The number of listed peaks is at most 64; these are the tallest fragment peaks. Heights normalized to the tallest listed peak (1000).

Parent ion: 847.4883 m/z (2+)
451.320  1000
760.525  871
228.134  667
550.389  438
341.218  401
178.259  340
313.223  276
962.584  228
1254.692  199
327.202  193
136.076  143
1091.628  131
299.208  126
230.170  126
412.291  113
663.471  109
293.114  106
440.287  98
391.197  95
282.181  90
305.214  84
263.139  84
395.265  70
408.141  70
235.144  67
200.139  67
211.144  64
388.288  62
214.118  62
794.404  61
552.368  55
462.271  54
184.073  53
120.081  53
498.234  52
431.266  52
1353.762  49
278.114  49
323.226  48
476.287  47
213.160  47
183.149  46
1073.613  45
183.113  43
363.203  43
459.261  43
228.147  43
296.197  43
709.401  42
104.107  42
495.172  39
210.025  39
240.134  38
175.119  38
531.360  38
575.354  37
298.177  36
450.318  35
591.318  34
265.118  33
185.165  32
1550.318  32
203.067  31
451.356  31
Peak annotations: y(1)+ at 451.320, y(4)+ at 760.525, b(3)+ at 228.134, y(2)+ at 550.389, b(4)+ at 341.218, a(4)+ at 313.223, y(6)+ at 962.584, y(8)+ at 1254.692, imm(Y) at 136.076, y(7)+ at 1091.628, a(5)+ at 412.291, y(3)+ at 663.471, internal-YE at 293.114, b(5)+ at 440.287, intact tag at 305.214, internal-VY at 263.139, internal-YED at 408.141, internal-VY-CO at 235.144, a(3)+ at 200.139, internal-PL at 211.144, y(9)+ at 1353.762, internal-IV at 213.160, internal-PL-CO at 183.149, y(7)-H2O+ at 1073.613, internal-YEDS at 495.172, internal-SPL at 298.177, internal-YE-CO at 265.118, internal-IV-CO at 185.165, internal-DS at 203.067
Assignment: GGLIVYEDSPLVK[+304.2071], very high
Formula: C72[13C]7H129N15[15N]2O23 | Mass error: -0.1 ppm | Intensity explained: 71% | Bond coverage: 9 of 12 | Protein match: von Willebrand factor A domain-containing protein 8 (Vwa8, Q8CC88) | Protein positions: 823-835 | Taxon: Mus musculus | Observed mass: 1692.962 Da | Order taken from the database: G1-L3, D8-S9

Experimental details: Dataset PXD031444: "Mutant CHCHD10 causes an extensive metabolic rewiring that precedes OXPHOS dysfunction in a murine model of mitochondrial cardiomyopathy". Species: Mus musculus. The study asks how mutant CHCHD10 drives metabolic rewiring and the mitochondrial integrated stress response in the heart before bioenergetic failure. Heart tissue from CHCHD10 knock-in mutant mice and wild-type controls was profiled by proteomics. Sample details: material: heart. Peptides were produced with trypsin as the protease. MS/MS on Orbitrap Fusion Lumos, fragmentation by HCD.